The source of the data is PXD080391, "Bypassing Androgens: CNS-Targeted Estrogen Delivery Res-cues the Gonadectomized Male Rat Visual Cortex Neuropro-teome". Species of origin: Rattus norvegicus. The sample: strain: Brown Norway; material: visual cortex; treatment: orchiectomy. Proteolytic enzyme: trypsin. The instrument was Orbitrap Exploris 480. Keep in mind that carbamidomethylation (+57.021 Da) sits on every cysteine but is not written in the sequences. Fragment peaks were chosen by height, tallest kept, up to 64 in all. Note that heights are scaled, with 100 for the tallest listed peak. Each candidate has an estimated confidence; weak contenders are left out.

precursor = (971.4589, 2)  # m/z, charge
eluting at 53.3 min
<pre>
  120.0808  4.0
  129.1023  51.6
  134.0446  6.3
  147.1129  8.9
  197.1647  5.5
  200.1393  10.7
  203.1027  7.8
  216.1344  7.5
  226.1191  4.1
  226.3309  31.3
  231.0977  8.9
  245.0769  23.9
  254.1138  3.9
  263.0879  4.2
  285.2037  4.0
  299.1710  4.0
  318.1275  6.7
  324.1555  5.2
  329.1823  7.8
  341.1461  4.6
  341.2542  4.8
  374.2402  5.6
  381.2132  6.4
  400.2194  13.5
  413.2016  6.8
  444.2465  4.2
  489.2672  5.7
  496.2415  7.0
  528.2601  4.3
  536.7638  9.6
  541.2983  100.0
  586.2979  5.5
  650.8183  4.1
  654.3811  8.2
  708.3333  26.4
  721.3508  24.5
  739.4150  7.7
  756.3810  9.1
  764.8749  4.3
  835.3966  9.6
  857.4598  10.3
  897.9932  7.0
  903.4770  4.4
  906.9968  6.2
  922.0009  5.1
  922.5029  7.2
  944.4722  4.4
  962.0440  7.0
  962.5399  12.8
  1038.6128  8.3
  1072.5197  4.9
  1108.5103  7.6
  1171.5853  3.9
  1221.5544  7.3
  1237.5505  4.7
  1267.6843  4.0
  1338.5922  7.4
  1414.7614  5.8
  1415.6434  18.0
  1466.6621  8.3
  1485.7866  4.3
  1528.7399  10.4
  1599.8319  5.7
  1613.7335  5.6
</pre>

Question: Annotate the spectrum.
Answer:
m/z 147.1129: y_1 +K
m/z 381.2132: y_3 +FS
m/z 496.2415: y_4 +D
m/z 721.3508: y_6 +PQ
m/z 835.3966: y_7 +N
m/z 1108.5103: y_9 +CI
m/z 1237.5505: y_10 +E
m/z 1338.5922: y_11 +T
m/z 1466.6621: y_13 +GA
m/z 1613.7335: y_14 +F
m/z 200.1393: b_2 +AK
m/z 329.1823: b_3 +E
m/z 1221.5544: b_11
m/z 129.1023: y_1-H2O
m/z 216.1344: y_2-H2O
m/z 586.2979: b_6-H2O
m/z 341.1461: int PQD
m/z 120.0808: immonium F

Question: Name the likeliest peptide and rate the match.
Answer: AKEFGATECINPQDFSK
Chance of being right: 99%
Probable second peptide in the scan: KVINAFNDGLKHLDNLK (2+), giving b_3 341.2542, y_3 374.2402, y_4 489.2672, y_6 739.4150